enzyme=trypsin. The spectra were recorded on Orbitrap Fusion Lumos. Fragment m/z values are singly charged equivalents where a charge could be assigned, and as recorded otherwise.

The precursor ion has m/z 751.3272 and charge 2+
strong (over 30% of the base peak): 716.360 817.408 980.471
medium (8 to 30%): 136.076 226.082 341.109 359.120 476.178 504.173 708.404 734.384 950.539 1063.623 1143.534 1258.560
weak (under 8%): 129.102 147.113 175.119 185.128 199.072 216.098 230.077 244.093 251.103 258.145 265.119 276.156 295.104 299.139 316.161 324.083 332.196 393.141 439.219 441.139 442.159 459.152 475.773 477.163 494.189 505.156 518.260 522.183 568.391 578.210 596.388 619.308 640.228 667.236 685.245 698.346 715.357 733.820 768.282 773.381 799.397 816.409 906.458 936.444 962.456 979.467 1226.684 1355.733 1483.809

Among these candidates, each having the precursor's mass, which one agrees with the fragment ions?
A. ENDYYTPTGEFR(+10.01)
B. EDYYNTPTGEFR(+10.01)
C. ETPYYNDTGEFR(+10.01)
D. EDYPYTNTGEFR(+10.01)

(A)
Matches (b and y ions) = 13 for A, 7 for B, 4 for C and 4 for D.

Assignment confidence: 0.99
Assigned peaks: {"y6": 716.360, "y8": 980.471, "y7": 817.408, "b3-H2O": 341.109, "y10": 1258.560, "y9": 1143.534, "imm. Y": 136.076, "b3": 359.120, "b2-H2O": 226.082, "b4-H2O": 504.173, "y8-H2O": 962.456, "y2": 332.196, "b2": 244.093, "b4": 522.183, "b6-H2O": 768.282, "a4": 494.189, "internal YT": 265.119, "y4": 518.260, "internal NDY": 393.141, "y5": 619.308, "y1": 185.128, "y6-H2O": 698.346, "b5": 685.245, "b5-H2O": 667.236, "y7-H2O": 799.397, "internal ND": 230.077, "internal DYY": 442.159, "a2": 216.098, "b4-NH3": 505.156}